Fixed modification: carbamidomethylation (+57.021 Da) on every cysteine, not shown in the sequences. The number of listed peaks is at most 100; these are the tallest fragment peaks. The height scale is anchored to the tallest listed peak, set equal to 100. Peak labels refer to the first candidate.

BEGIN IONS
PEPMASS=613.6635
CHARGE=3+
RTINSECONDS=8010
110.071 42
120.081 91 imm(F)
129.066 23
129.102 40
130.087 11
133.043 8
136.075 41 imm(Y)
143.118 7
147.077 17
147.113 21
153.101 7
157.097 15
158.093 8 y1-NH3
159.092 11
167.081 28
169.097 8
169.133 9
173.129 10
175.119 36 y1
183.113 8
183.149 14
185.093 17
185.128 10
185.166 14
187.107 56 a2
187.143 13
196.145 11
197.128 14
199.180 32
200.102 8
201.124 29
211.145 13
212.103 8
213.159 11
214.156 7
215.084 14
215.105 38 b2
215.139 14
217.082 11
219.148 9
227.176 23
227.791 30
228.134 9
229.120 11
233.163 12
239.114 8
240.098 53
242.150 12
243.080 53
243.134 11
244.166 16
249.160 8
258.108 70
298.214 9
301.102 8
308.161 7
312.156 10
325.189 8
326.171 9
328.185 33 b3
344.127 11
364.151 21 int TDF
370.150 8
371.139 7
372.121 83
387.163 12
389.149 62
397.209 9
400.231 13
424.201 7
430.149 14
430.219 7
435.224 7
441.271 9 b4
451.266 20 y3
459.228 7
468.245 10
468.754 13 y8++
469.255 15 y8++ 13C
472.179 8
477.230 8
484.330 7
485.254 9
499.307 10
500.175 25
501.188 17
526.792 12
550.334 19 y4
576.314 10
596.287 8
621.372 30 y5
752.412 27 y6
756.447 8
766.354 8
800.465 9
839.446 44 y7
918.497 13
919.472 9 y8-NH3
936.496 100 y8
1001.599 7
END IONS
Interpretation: DVLLTDFVPSMAVYIR (firm, 99%)
Modified residues: none
Formula: C85H135N19O24S
Monoisotopic mass: 1837.9648 Da
Explained intensity: 32%
Protein match: Dehydrogenase/reductase SDR family member 7B (Dhrs7b, Q99J47)
Taxon: Mus musculus
Observed mass: 1837.969 Da
Order not fixed by the main ion series: D1-V2, T5-V8, Y14-I15

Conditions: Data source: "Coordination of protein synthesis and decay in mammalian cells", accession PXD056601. Taxonomy: Mus musculus. The digesting enzyme was trypsin. Instrument: Orbitrap Exploris 480; fragmentation: HCD.